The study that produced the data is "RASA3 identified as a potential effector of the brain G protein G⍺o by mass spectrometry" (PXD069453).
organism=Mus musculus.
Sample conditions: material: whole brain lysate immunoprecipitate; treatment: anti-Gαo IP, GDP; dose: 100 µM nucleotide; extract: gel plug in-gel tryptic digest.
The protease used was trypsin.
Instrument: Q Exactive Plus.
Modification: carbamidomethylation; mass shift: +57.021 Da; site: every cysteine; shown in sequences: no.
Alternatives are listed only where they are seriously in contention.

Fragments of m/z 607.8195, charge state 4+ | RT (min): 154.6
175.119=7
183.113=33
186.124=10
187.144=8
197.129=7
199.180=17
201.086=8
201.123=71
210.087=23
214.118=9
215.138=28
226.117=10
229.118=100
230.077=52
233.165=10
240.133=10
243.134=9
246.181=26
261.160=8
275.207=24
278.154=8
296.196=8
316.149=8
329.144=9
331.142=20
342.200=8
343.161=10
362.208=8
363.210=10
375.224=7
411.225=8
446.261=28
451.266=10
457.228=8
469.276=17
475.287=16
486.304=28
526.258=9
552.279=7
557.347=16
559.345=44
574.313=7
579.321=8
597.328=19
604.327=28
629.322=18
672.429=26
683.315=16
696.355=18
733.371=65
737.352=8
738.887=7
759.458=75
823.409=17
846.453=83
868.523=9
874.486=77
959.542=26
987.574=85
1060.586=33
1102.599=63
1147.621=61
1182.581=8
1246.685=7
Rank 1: (ac)-ANKLQNELDNVSTLLEEAEKK [very likely, 90%]
Precursor mass error: -0.2 ppm | Backbone bonds with an ion: 11 of 20 | From protein: Myosin-10 (Myh10, Q61879) | Protein positions: 1282-1302 | Species: Mus musculus | Order not fixed by the main ion series: A1-L4, N6-N10, A18-E19
Peak identities: 210.087 is b2-H2O | 275.207 is y2 | 329.144 is internal DNV | 343.161 is internal LDN | 451.266 is b4-H2O | 469.276 is b4 | 475.287 is y4 | 526.258 is b9-NH3(2+) | 574.313 is y10(2+) | 579.321 is b5-H2O | 597.328 is b5 | 604.327 is y5 | 733.371 is y6 | 846.453 is y7 | 959.542 is y8 | 1060.586 is y9 | 1147.621 is y10 | 1182.581 is b10 | 1246.685 is y11